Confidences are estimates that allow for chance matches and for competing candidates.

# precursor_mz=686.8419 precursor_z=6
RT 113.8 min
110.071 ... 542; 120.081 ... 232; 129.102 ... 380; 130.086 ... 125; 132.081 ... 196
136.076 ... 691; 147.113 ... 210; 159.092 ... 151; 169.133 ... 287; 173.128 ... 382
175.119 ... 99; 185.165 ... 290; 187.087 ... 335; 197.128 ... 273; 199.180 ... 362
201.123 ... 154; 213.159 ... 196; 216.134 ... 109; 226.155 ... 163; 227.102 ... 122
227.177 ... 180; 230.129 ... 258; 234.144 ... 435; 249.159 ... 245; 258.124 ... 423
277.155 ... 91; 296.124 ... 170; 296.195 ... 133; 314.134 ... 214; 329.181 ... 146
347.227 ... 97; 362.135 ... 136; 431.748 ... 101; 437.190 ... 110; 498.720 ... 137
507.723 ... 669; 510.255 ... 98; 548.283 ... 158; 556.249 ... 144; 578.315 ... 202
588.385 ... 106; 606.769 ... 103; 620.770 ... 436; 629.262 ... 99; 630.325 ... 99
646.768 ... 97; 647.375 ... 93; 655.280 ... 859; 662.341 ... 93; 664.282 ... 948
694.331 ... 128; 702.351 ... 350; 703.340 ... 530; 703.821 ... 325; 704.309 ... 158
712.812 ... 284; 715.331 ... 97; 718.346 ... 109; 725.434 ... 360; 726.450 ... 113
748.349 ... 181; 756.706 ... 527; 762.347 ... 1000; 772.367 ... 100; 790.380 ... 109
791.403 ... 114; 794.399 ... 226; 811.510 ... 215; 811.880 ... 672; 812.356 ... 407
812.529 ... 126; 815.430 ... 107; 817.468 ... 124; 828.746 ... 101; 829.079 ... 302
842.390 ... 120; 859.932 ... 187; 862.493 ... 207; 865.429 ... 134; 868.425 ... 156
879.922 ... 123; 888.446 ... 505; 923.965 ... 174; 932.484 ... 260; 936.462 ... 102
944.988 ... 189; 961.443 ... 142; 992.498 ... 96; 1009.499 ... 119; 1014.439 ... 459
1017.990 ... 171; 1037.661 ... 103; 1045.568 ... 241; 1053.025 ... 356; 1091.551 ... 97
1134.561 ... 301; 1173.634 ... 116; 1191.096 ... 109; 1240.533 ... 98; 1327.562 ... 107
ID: GDHRYPSSNPESPVVILYSEIGHEEFSNIHHQLISK
Estimated confidence: 0.99
Molecular formula: C183H275N51O58; Precursor error: -1.4 ppm; Intensity explained: 67%; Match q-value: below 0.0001; Stretches of unproven order: G1-N9, E24-I29, H31-L33
Peak annotations:
110.07: imm. H
120.08: imm. F
129.10: y1-18
130.09: y1-17
136.08: imm. Y
147.11: y1
169.13: int PV-28
173.13: int IS-28
185.17: int VI-28
197.13: int PV
199.18: int IL-28
201.12: int IS
213.16: int VI
216.13: y2-18
227.10: int PE
227.18: int IL
234.14: y2
249.16: int LY-28
277.16: int LY
296.12: int PES-18
296.20: int PVV
314.13: int PES
347.23: y3
431.75: y7^2
498.72: b9-18^2
507.72: b9^2
510.26: int PESPV
556.25: b10^2
620.77: b11^2
630.33: y16^3
655.28: b12-18^2
664.28: b12^2
702.35: y18^3
712.81: b13^2
725.43: y6
756.71: y19^3
762.35: b14^2
791.40: y13^2
794.40: y20^3
811.88: b15^2
859.93: y14^2
862.49: y7
868.43: b16^2
879.92: y15-17^2
888.45: y15^2
944.99: y16^2
1009.50: y17^2
1014.44: b9
1053.03: y18^2
1134.56: y19^2
1191.10: y20^2
1240.53: b11
1327.56: b12

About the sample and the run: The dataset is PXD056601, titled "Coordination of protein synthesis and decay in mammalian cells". The sample is from Mus musculus. The protein sample was treated with trypsin for digestion. Instrument: Orbitrap Exploris 480 (fragmentation by HCD).